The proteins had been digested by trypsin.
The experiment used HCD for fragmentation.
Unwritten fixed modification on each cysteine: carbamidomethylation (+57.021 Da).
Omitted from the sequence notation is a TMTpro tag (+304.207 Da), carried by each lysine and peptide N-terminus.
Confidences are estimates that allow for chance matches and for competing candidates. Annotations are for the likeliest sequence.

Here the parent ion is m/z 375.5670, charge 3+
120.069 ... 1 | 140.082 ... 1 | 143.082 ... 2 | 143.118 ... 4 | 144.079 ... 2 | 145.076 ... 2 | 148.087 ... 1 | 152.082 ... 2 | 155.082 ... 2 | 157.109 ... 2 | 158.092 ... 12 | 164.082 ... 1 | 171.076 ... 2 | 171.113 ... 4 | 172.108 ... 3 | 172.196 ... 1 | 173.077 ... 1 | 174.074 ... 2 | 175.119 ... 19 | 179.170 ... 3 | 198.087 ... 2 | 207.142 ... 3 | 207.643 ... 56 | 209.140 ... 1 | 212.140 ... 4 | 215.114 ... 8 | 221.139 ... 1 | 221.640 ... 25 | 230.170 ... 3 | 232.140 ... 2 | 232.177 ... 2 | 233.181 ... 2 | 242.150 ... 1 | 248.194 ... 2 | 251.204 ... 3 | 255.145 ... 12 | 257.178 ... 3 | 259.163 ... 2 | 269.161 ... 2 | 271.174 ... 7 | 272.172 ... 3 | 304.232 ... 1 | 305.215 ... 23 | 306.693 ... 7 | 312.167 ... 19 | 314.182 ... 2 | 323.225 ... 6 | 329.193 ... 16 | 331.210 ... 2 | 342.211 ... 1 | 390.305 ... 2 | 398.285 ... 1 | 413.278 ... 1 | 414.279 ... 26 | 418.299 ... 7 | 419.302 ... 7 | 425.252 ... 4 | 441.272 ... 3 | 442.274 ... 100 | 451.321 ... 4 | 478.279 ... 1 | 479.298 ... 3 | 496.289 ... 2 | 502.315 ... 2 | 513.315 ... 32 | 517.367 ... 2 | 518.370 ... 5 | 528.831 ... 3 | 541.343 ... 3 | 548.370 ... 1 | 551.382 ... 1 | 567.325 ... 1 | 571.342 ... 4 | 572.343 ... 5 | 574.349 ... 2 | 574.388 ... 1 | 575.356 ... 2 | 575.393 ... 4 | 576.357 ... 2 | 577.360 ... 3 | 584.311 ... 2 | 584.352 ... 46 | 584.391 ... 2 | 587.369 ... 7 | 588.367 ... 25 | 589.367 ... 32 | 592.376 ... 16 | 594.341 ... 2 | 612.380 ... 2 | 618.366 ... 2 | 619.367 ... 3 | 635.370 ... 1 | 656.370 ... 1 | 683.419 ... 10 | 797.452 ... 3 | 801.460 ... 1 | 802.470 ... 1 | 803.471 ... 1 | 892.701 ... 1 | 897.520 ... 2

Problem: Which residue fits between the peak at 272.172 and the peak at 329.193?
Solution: The match is glycine (G): gap 57.021, residue mass 57.021.

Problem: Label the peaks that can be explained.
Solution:
ion	m/z
y1 +R	175.119
y2 +P	272.172
y3 +G	329.193
y5 +AI	513.315
y6 +A	584.352
b1 +H	442.274
b1^2	221.640
b2 +V	541.343
b2^2	271.174
b3 +A	612.380
b3^2	306.693
b4 +A	683.419
b4^2	342.211
y1-18	157.109
y1-17	158.092
y2-17	255.145
y3-17	312.167
y4-17	425.252
y5-17	496.289
y6-17	567.325
a1	414.279
int(AA)	143.082
int(VA-28)	143.118
int(GP)	155.082
int(VA)	171.113
int(VAA)	242.150
tag ion	305.215

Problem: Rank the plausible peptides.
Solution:
* HVAAIGPR - secure

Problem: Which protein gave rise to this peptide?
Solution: Phosphatidylinositol 4-kinase alpha (Pi4ka, E9Q3L2), residues 1345 to 1352.